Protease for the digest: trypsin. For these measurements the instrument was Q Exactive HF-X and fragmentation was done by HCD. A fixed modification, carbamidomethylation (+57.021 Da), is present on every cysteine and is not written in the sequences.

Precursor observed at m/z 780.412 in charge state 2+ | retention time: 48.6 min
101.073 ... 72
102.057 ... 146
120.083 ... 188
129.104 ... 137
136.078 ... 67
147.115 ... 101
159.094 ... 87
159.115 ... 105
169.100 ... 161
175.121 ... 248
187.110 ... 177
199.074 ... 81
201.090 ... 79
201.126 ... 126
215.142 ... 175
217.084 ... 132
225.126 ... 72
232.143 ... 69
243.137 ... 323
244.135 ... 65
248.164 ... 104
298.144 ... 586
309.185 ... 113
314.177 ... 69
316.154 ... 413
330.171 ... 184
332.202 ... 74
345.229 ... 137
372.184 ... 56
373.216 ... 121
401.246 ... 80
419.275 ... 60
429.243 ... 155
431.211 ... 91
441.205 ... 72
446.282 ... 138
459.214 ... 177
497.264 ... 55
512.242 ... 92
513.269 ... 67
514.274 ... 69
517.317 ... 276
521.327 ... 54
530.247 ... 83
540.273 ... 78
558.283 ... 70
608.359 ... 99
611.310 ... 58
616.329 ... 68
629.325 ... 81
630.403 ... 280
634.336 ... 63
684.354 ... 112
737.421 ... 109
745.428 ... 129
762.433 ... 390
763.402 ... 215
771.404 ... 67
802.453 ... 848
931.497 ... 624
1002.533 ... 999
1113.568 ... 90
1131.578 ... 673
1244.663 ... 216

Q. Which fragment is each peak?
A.
175.12 → y1 +R
345.23 → y3 +GI
446.28 → y4 +T
517.32 → y5 +A
630.40 → y6 +I
745.43 → y7 +D
373.22 → y7^2+
802.45 → y8 +G
931.50 → y9 +E
1002.53 → y10 +A
1131.58 → y11 +E
1244.66 → y12 +L
187.11 → b2 +VS
316.15 → b3 +E
429.24 → b4 +L
558.28 → b5 +E
629.33 → b6 +A
1113.57 → y11-H2O
169.10 → b2-H2O
298.14 → b3-H2O
540.27 → b5-H2O
611.31 → b6-H2O
159.12 → a2
401.25 → a4
771.40 → precursor-H2O^2+
199.07 → int. SE-H2O
201.09 → int. EA
215.14 → int. EL-CO
217.08 → int. SE
225.13 → int. EL-H2O
243.14 → int. EL
314.18 → int. LEA
330.17 → int. SEL
372.18 → int. ELE
459.21 → int. SELE
102.06 → immonium E

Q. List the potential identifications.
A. VSELEAEGDIATGIR (prob. 0.99)

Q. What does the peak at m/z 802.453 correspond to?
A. The ion observed at m/z 802.453 is y8. It represents the last 8 residues (GDIATGIR), charge 1+.